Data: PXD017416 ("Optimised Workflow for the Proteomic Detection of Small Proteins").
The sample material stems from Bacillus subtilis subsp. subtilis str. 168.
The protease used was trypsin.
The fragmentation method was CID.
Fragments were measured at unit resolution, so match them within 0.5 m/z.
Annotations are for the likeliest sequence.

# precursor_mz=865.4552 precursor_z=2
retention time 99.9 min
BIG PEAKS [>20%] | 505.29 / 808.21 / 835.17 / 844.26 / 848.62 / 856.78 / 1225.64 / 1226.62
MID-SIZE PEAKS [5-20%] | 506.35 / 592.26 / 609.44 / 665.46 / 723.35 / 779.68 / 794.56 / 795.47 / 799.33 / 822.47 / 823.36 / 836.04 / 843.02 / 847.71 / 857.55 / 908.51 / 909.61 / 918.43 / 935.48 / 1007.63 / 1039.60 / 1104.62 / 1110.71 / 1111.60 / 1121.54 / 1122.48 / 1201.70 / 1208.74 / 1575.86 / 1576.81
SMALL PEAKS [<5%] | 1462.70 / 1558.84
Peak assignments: 505.29 [y5]; 1201.70 [y12]; 665.46 [y13(2+) +Q]; 779.68 [y15(2+) +VE]; 808.21 [y16(2+) +G]; 1039.60 [b10]; 1110.71 [b11 +A]; 1225.64 [b12 +D]; 592.26 [y12-H2O(2+)]; 908.51 [b9-H2O]; 1208.74 [b12-NH3]; 856.78 [p-H2O(2+)]; 506.35 [y5 isotope]; 909.61 [b9-H2O isotope]; 1111.60 [b11 isotope]; 1226.62 [b12 isotope]
Potential peptides:
* N[Deamidated]GVEQGLARIADGTLSK, 0.75
Measured neutral mass: 1728.896 Da